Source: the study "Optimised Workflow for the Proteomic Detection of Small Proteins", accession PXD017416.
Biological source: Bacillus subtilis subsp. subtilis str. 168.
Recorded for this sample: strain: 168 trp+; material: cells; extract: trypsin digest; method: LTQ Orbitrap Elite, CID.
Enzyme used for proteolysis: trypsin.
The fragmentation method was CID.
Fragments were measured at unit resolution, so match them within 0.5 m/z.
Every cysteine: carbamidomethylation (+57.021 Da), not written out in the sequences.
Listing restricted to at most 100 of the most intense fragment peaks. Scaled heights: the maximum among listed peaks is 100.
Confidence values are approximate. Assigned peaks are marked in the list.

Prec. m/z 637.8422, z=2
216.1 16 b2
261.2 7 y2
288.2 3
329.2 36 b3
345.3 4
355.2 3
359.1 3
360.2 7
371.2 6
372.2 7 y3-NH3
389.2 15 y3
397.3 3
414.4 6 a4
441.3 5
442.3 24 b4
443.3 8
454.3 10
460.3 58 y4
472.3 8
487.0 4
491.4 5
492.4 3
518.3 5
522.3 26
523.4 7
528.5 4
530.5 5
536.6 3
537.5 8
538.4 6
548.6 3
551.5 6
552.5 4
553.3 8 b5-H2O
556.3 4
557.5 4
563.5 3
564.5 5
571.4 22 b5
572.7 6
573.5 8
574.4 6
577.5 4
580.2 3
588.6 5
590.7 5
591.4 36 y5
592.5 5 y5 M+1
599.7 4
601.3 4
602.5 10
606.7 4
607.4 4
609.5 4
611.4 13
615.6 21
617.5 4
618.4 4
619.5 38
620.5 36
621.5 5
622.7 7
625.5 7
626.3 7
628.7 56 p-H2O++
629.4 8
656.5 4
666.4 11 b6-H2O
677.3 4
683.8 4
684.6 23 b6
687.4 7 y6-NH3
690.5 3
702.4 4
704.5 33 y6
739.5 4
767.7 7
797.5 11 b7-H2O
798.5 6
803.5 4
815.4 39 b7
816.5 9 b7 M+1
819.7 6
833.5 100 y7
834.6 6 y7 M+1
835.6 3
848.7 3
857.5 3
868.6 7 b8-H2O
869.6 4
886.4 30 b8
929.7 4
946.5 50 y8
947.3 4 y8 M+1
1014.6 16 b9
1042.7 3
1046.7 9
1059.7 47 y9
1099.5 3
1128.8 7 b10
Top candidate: SQLIELMAQNK
Match probability: 99%
Error: -0.1 ppm | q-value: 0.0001 | Protein: Melibiose/raffinose/stachyose-binding protein MelE (melE, O34335) | Protein positions: 252-262 | Order not shown by the fragments: S1-Q2